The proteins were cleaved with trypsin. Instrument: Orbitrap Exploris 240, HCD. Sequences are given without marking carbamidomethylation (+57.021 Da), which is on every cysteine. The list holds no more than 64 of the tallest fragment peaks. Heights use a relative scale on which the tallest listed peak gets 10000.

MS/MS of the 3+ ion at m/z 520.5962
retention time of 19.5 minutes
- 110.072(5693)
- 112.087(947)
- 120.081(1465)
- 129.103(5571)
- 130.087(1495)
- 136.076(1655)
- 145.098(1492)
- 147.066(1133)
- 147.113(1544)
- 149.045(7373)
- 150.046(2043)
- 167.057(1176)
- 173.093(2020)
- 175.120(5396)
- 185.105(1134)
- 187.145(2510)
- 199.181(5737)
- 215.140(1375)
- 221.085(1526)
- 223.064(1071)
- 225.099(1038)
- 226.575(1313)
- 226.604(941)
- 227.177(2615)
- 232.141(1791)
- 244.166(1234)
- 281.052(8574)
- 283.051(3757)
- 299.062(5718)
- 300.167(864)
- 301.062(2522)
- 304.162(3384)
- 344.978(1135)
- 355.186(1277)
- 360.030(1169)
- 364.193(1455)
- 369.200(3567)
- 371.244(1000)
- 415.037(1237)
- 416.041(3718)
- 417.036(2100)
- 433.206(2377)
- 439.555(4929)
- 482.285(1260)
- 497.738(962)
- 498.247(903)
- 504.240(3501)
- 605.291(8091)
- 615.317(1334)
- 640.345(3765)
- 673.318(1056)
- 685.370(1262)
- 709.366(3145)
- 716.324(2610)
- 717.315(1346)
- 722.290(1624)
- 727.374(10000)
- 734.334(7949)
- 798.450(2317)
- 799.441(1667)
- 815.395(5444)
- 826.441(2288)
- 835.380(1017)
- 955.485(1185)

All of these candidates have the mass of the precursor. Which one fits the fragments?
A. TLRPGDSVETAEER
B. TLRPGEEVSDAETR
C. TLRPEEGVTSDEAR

A (TLRPGDSVETAEER). The b and y ion matches total 14 for A, 4 for B and 4 for C.

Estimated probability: 99%
Fragment assignments: 112.087 (R-NH3 immonium), 145.098 (int(TA-CO)), 173.093 (int(TA)), 175.120 (y1), 187.145 (a2), 215.140 (b2), 304.162 (y2), 355.186 (b7-H2O++), 364.193 (b7++), 371.244 (b3), 433.206 (y3), 504.240 (y4), 605.291 (y5), 640.345 (b6), 673.318 (y12++), 709.366 (b7-H2O), 716.324 (y6-H2O), 717.315 (y6-NH3), 727.374 (b7), 734.334 (y6), 798.450 (a8), 815.395 (y7-H2O), 826.441 (b8), 955.485 (b9)